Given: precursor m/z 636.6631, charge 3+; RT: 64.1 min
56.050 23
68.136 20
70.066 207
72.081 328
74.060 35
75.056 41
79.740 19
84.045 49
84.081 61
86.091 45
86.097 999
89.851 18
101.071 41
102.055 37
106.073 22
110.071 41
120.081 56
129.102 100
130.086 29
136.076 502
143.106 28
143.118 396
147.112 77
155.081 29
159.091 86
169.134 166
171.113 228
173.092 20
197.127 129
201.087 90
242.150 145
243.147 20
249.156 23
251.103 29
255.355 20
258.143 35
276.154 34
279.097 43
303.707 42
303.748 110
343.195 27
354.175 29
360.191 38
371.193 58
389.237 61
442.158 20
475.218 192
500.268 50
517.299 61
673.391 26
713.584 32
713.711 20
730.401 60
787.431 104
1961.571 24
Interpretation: GIAEPVYDYLGGGVQLEK (0.99)
Molecular formula: C87H134N20O28
Calculated monoisotopic mass: 1906.9676 Da
Precursor mass error: -0.1 ppm
Explained intensity: 86%
Cleavages seen: 10 of 17
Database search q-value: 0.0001
Precursor neutral mass: 1906.967 Da
Interpreted peaks:
56.050 23 n/a
68.136 20 n/a
70.066 207 immonium P
72.081 328 immonium V
74.060 35 y1²⁺
75.056 41 n/a
79.740 19 n/a
84.045 49 immonium E-H2O
84.081 61 immonium K-NH3
86.091 45 n/a
86.097 999 immonium L/I
89.851 18 n/a
101.071 41 immonium Q
102.055 37 immonium E
106.073 22 n/a
110.071 41 n/a
120.081 56 n/a
129.102 100 y1-H2O
130.086 29 y1-NH3
136.076 502 immonium Y
143.106 28 n/a
143.118 396 a2
147.112 77 y1
155.081 29 n/a
159.091 86 n/a
169.134 166 PV-CO internal
171.113 228 b2
173.092 20 AE-CO internal
197.127 129 PV internal
201.087 90 AE internal
242.150 145 b3
243.147 20 n/a
249.156 23 n/a
251.103 29 YD-CO internal
255.355 20 n/a
258.143 35 y2-H2O
276.154 34 y2
279.097 43 YD internal
303.707 42 n/a
303.748 110 n/a
343.195 27 a4
354.175 29 n/a
360.191 38 PVY internal
371.193 58 b4
389.237 61 y3
442.158 20 YDY internal
475.218 192 PVYD internal
500.268 50 y4-NH3
517.299 61 y4
673.391 26 y6
713.584 32 n/a
713.711 20 n/a
730.401 60 y7
787.431 104 y8
1961.571 24 n/a

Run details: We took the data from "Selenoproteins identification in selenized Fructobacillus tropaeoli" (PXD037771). Origin (species): Fructobacillus tropaeoli. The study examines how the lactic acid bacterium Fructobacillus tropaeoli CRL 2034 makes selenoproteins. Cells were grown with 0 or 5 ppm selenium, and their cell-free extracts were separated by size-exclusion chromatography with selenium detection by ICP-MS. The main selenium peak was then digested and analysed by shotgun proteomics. Sample conditions: strain: CRL 2034; material: cell-free extract; medium: MRSf; time: 24 h growth; extract: size-exclusion chromatography selenium peak fraction, trypsin digest. Peptides were produced with trypsin as the protease. The peptide ions were fragmented by HCD; the mass spectrometer was Q Exactive HF.